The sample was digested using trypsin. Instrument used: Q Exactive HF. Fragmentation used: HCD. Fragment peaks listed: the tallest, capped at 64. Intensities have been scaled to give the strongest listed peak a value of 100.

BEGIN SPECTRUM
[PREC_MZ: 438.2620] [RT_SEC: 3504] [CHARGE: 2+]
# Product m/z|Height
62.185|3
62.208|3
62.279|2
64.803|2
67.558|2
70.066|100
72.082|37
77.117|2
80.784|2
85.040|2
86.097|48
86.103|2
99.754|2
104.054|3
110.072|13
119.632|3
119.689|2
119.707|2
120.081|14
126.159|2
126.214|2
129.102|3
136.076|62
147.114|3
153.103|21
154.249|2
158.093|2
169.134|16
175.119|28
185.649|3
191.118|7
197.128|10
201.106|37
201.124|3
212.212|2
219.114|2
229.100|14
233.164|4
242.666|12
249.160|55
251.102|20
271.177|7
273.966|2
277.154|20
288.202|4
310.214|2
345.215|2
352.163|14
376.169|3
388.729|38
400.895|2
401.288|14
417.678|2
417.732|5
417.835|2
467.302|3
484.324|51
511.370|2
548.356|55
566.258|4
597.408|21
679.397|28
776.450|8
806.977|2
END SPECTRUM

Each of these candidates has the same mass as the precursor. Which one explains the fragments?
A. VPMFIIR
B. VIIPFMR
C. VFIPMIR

Option A. In terms of matched b and y ions, the counts are 8 for A, 3 for B and 4 for C.

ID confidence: very strong, 99%
Explained peaks:
* 175.119 = y1
* 288.202 = y2
* 401.288 = y3
* 548.356 = y4
* 679.397 = y5
* 776.450 = y6
* 388.729 = y6^2
* 197.128 = b2
* 158.093 = y1-NH3
* 271.177 = y2-NH3
* 169.134 = a2
* 201.106 = int(PM-CO)
* 229.100 = int(PM)
* 376.169 = int(PMF)
* 70.066 = Imm-P
* 72.082 = Imm-V
* 86.097 = Imm-L/I
* 104.054 = Imm-M
* 120.081 = Imm-F